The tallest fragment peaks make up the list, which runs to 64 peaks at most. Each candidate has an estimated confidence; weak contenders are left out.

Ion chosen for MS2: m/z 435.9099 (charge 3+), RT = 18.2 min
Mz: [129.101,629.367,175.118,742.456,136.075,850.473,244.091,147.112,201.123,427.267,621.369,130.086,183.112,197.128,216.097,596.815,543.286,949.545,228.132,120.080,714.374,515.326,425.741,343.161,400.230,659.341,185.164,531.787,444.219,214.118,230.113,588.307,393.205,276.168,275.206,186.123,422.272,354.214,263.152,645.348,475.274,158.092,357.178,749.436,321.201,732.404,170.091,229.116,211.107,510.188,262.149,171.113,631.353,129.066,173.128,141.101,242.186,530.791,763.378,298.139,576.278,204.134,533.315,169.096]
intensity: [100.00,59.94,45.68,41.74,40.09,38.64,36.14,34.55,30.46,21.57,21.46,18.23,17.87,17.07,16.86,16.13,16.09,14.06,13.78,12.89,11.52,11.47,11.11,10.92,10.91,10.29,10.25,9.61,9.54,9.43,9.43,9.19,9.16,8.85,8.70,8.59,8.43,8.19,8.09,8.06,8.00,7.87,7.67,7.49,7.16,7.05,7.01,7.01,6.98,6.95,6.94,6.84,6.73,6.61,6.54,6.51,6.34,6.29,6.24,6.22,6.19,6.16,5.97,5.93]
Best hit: INEVTQAQFKK
Match probability: 0.99
Alternative assignments: none
Calculated monoisotopic mass: 1304.7089 Da; Explained intensity: 37%; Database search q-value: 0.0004; Source protein: Ectopic P granules protein 2 (epg-2, Q95XR4); Protein positions: 570-580; Neutral mass: 1304.708 Da
Fragment matches:
m/z 147.11: y1
m/z 275.21: y2
m/z 422.27: y3
m/z 621.37: y5
m/z 749.44: y6
m/z 850.47: y7
m/z 425.74: y7²⁺
m/z 949.55: y8
m/z 475.27: y8²⁺
m/z 596.82: y10²⁺
m/z 228.13: b2
m/z 357.18: b3
m/z 129.10: y1-H2O
m/z 130.09: y1-NH3
m/z 732.40: y6-NH3
m/z 530.79: y9-H2O²⁺
m/z 588.31: y10-NH3²⁺
m/z 211.11: b2-NH3
m/z 343.16: internal NEV
m/z 120.08: imm F

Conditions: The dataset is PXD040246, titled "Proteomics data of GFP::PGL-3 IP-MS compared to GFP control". Sample organism: Caenorhabditis elegans. Recorded for this sample: material: embryos; treatment: heat stress (26 °C); extract: GFP-Trap immunoprecipitation. Digestion of the proteins employed trypsin. The mass spectrometer used was Orbitrap Exploris 480, with HCD as the fragmentation method.